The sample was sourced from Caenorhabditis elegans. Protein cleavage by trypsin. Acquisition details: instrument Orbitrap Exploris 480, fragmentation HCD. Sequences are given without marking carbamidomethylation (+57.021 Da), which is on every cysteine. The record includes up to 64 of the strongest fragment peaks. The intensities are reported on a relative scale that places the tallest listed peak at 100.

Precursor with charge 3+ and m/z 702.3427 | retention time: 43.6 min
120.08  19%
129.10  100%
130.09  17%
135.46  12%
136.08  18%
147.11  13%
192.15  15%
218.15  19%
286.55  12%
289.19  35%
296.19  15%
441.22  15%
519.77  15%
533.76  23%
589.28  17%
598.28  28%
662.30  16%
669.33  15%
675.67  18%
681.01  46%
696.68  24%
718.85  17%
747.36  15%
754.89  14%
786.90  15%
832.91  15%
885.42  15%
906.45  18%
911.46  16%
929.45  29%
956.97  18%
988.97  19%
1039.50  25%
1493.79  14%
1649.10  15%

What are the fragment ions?
y(1)+: 147.11
y(3)+: 441.22
y(5)+: 669.33
y(8)+: 1039.50
y(15)++: 988.97
b(7)+: 929.45
b(8)++: 533.76
b(9)++: 598.28
b(10)++: 662.30
b(11)++: 718.85
b(13)++: 832.91
y(1)-H2O+: 129.10
y(1)-NH3+: 130.09
y(15)-CH4SO++: 956.97
b(7)-H2O+: 911.46
b(9)-H2O++: 589.28
prec-CH4SO+++: 681.01
prec-NH3+++: 696.68
F immonium: 120.08
Y immonium: 136.08

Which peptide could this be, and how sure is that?
KYNQFFTHEQLLDM(ox)FK
Match probability: 99%
Also possible: -

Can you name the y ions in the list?
y1, y3, y5, y8 and y15.